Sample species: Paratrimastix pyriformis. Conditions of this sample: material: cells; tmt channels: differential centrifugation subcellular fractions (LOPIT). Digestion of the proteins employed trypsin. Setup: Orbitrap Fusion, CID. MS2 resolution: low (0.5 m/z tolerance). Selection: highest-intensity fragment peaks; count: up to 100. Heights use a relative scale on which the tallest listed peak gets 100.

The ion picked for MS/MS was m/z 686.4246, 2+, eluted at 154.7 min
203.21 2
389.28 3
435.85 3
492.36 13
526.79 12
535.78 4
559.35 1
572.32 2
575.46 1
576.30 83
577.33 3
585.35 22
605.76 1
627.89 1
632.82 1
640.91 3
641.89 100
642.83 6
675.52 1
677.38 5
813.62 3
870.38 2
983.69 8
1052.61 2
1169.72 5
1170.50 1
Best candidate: (tmt)-AGTILQGISVIA (confidence 90%)
Theoretical neutral mass: 1370.8336 Da | Bond coverage: 4 of 11 | From protein: urocanate hydratase (PAPYR_5116, A0ABQ8UQS3) | Organism: Paratrimastix pyriformis | Measured neutral mass: 1370.835 Da | Stretches of unproven order: A1-I4, L5-Q6, G7-I8, S9-V10, I11-A12
What each peak is:
203.21  y(2)
389.28  y(4)
559.35  y(6)
572.32  b(4)
677.38  parent-H2O++
813.62  b(6)
983.69  b(8)
1052.61  b(9)-H2O
1169.72  b(10)